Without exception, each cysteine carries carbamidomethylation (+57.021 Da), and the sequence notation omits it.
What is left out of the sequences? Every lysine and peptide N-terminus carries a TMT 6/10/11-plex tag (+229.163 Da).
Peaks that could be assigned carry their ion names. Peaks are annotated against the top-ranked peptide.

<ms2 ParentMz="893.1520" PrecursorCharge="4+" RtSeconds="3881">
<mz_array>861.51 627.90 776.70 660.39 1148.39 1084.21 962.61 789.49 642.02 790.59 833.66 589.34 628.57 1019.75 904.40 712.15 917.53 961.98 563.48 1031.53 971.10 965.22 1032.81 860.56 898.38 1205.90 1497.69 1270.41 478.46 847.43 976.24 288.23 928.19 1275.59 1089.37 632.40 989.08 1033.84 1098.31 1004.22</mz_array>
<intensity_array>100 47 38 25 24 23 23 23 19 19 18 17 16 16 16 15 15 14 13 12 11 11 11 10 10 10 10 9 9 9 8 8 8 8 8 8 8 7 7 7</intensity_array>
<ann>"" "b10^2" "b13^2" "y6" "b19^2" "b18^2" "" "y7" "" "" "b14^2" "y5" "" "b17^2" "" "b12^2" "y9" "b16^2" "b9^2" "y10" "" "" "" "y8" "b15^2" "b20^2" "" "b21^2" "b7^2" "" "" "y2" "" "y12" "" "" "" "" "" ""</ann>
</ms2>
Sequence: TAMSTPHVAEPAENEQDEQDENGAEAS[Formyl]ADLR
How sure: 85%
Other contenders: none of these (confidence 15%)
PTMs: formylation on S27; Chemical formula: C141[13C]4H226N41[15N]O61S; Precursor mass error: +2.5 ppm; Protein match: Moesin (MSN, P26038); Residues: 465-495; Measured neutral mass: 3568.579 Da; Residues the ladder does not order: T1-H7, V8-A9, P11-A12, S27-D29, L30-R31

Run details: Material from Homo sapiens was analysed. Conditions of this sample: run type: fraction series; strain: Jurkat; material: cells; health: T-cell acute lymphoblastic leukemia cell line; time: 4 hours; tmt channels: vehicle (DMSO) x3, ALV1 1 µM, ALV2 1 µM; fraction: 21. The proteins underwent trypsin digestion. Spectra were recorded on Orbitrap Fusion Lumos using CID fragmentation. Fragment masses are of low resolution, good to about 0.5 m/z.